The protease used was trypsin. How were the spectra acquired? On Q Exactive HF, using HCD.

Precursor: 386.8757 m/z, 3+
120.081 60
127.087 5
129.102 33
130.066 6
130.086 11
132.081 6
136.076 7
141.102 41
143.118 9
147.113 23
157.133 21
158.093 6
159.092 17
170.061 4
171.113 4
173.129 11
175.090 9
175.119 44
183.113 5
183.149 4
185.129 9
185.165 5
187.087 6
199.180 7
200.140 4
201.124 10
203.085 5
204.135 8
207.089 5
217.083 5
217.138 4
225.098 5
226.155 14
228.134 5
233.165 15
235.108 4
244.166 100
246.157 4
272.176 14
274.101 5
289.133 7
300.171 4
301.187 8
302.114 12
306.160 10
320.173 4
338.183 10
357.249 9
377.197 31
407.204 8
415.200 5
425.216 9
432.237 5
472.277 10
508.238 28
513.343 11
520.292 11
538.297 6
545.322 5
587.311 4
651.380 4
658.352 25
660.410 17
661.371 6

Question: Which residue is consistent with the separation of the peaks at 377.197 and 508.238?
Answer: Measured gap 131.041 versus residue mass 131.040: a match to methionine (M).

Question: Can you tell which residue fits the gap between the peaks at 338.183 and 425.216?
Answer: The spacing of 87.033 matches serine (S), whose residue mass is 87.032.

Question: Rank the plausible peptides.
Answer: TVHSLLMAMR
Confidence in the match: confident, 99%

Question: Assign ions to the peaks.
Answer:
- 158.093: y1-NH3
- 173.129: a2
- 175.119: y1
- 183.113: b2-H2O
- 201.124: b2
- 289.133: y2-NH3
- 306.160: y2
- 320.173: b3-H2O
- 338.183: b3
- 377.197: y3
- 407.204: b4-H2O
- 425.216: b4
- 508.238: y4
- 520.292: b5-H2O
- 538.297: b5
- 651.380: b6

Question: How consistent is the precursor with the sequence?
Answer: The error is +0.3 ppm, given a calculated m/z of 386.8756.